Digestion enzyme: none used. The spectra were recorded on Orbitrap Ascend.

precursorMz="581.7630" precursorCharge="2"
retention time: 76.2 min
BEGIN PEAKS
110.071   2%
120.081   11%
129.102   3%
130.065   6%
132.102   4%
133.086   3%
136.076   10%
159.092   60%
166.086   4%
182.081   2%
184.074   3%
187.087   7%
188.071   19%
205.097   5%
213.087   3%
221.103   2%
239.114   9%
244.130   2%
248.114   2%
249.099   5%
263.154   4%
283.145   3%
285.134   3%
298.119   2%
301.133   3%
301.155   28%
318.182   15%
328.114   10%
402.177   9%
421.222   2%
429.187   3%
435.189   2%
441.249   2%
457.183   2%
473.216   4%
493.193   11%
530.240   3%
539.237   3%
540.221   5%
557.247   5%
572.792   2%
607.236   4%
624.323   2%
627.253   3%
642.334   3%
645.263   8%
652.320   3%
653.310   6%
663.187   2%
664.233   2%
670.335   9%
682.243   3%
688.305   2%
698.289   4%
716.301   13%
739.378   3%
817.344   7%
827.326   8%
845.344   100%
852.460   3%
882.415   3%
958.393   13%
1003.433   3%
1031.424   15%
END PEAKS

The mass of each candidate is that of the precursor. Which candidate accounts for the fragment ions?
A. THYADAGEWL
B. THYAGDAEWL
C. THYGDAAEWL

(B)
Matched b and y ion counts: 8 for A, 10 for B and 8 for C.

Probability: 0.99
Interpreted peaks: immonium H 110.071 | y1 132.102 | immonium Y 136.076 | immonium W 159.092 | b2-H2O 221.103 | b2 239.114 | internal HY 301.133 | y2 318.182 | b3 402.177 | internal HYAG 429.187 | b4 473.216 | b5 530.240 | b6-H2O 627.253 | b6 645.263 | a7 688.305 | b7-H2O 698.289 | b7 716.301 | a8 817.344 | b8-H2O 827.326 | b8 845.344 | a9 1003.433 | b9 1031.424